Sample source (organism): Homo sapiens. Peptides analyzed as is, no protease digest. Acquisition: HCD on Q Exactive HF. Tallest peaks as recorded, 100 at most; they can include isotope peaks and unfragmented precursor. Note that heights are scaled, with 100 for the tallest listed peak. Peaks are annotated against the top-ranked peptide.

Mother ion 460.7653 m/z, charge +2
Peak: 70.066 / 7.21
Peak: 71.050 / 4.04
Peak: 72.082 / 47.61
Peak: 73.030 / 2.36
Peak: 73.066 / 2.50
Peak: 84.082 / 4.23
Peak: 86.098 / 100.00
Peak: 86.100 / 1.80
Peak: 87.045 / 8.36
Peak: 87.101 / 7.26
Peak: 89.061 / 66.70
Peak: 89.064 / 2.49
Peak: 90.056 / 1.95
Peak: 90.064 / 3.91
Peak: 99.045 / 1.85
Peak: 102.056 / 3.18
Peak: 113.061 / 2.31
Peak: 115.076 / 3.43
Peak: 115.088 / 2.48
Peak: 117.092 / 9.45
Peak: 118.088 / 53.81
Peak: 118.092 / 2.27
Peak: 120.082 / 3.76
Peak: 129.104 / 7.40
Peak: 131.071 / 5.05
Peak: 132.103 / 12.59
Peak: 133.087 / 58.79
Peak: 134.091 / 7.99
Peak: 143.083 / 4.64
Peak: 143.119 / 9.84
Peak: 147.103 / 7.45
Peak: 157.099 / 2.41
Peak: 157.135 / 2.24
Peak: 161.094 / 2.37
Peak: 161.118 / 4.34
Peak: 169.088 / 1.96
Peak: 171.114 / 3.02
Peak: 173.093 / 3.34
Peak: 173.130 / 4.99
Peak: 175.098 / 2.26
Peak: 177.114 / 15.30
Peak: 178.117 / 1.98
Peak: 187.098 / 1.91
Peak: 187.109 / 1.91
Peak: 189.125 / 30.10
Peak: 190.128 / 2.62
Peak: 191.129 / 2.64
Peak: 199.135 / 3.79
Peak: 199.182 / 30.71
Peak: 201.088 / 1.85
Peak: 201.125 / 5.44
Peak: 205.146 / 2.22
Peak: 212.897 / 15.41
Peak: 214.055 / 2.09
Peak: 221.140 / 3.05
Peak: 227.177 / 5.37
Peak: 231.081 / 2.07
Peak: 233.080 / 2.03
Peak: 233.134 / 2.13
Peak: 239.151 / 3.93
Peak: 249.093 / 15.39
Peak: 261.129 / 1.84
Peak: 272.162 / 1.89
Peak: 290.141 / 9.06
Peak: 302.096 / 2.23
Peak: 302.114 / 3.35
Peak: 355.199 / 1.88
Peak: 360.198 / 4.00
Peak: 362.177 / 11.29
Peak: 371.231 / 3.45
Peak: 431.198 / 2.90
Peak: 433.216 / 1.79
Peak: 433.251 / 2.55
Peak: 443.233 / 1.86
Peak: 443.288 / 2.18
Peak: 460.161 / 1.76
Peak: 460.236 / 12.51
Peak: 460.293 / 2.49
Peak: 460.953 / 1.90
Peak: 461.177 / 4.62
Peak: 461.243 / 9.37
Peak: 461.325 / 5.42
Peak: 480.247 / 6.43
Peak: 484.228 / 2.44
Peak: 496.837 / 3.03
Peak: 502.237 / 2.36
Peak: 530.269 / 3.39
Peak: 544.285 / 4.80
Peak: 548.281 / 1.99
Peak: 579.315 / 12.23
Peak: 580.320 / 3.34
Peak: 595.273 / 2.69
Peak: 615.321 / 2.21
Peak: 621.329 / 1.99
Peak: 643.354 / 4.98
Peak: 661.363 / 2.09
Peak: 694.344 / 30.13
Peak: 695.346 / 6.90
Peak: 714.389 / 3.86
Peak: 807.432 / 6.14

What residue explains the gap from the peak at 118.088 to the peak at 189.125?
The peaks are 71.037 apart, matching alanine (A) with residue mass 71.037.

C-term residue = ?
Valine, written V.

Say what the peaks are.
118.088 → y1 +V
189.125 → y2 +A
249.093 → b2 +TM[+15.9949]
362.177 → b3 +I
548.281 → b5 +VS
661.363 → b6 +L
171.114 → y2-H2O
231.081 → b2-H2O
443.233 → b4-H2O
530.269 → b5-H2O
643.354 → b6-H2O
714.389 → b7-H2O
272.162 → int SLA
360.198 → int M[+15.9949]IV
371.231 → int VSLA
72.082 → imm. V
86.098 → imm. L/I
87.101 → imm. L/I M+1
190.128 → y2 M+1

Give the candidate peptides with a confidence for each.
TM[+15.9949]IVSLAAV
Reliability: firm, 99%
Alternatives: -

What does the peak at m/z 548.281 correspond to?
m/z 548.281 is due to b5, that is, the first 5 residues (TMIVS), charge 1+.

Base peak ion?
It is imm. L/I at m/z 86.098: the immonium ion of leucine or isoleucine.

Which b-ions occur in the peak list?
b2, b3, b5 and b6.